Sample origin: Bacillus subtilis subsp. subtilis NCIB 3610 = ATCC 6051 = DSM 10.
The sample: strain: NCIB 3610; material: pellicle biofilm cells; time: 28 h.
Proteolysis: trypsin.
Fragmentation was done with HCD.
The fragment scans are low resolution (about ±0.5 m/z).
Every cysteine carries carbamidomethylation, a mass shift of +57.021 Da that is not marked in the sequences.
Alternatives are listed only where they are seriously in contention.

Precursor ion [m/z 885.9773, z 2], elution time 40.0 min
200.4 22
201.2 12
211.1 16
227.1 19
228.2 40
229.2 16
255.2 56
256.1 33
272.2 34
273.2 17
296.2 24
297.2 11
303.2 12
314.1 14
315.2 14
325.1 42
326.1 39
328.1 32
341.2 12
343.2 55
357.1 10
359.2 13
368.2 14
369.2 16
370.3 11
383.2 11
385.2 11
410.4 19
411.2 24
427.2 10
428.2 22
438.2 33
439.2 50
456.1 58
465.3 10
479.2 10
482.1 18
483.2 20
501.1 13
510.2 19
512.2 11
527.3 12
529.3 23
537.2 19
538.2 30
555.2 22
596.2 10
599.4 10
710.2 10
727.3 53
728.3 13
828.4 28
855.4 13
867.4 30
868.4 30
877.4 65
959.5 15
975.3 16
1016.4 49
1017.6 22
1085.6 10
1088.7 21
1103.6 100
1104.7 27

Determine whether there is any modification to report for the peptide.
Modifications to report: none.

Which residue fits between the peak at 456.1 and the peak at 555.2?
The peaks are 99.1 apart, matching valine (V) with residue mass 99.1.

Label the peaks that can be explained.
  303.2 y_2
  529.3 y_4
  727.3 y_6
  828.4 y_7
  959.5 y_8
  1016.4 y_9
  1103.6 y_10
  228.2 b_2
  343.2 b_3
  456.1 b_4
  555.2 b_5
  512.2 y_4-NH3
  211.1 b_2-NH3
  325.1 b_3-H2O
  438.2 b_4-H2O
  439.2 b_4-NH3
  537.2 b_5-H2O
  538.2 b_5-NH3
  428.2 a_4
  527.3 a_5
  877.4 precursor-H2O^2
  728.3 y_6 iso1
  1017.6 y_9 iso1
  1104.7 y_10 iso1

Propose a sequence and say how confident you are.
QVDLVLSGMTPTPERK (99%)

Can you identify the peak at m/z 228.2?
The signal at m/z 228.2 corresponds to b_2, namely the first 2 residues (QV), charge 1+.

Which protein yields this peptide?
Arginine-binding extracellular protein ArtP (artP, P54535), residues 90 to 105.